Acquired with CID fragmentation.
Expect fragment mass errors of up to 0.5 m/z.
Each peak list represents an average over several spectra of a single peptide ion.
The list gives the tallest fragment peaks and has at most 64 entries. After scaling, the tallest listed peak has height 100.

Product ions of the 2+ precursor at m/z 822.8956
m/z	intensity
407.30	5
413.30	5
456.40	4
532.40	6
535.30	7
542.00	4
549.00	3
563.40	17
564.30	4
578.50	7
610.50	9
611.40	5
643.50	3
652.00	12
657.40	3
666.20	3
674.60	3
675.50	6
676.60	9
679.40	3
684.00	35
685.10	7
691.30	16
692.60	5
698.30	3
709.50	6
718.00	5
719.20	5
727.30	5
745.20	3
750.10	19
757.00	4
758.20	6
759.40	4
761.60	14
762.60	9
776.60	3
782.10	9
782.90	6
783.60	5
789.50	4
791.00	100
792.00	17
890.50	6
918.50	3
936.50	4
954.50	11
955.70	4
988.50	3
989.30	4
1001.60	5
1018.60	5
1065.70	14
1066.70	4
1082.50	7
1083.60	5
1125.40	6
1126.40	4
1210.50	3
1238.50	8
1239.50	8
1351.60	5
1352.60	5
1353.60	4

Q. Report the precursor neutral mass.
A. With 1.00728 as the proton mass, (m/z − 1.00728) × 2 = 1643.777 Da.

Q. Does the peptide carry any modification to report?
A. Yes, namely oxidation on M12.

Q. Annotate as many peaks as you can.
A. 407.30 is y3, 413.30 is y7 2+, 535.30 is a4, 563.40 is b9 2+, 610.50 is y10 2+, 657.40 is y5, 676.60 is b11 2+, 684.00 is y11 2+, 691.30 is b5, 750.10 is b12 2+, 936.50 is y8-H2O, 954.50 is y8, 988.50 is b8, 1082.50 is y9, 1083.60 is y9 iso1, 1125.40 is b9, 1126.40 is b9 iso1, 1210.50 is a10, 1238.50 is b10, 1351.60 is b11, 1352.60 is b11 iso1

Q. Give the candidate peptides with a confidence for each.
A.
  YDFHQEPAHILM[Oxidation]K (0.99)

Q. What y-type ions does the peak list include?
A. y3, y5, y7, y8, y9, y10 and y11.

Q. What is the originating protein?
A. Phosphoribosylformylglycinamidine synthase (purL, P15254), residues 280 to 292.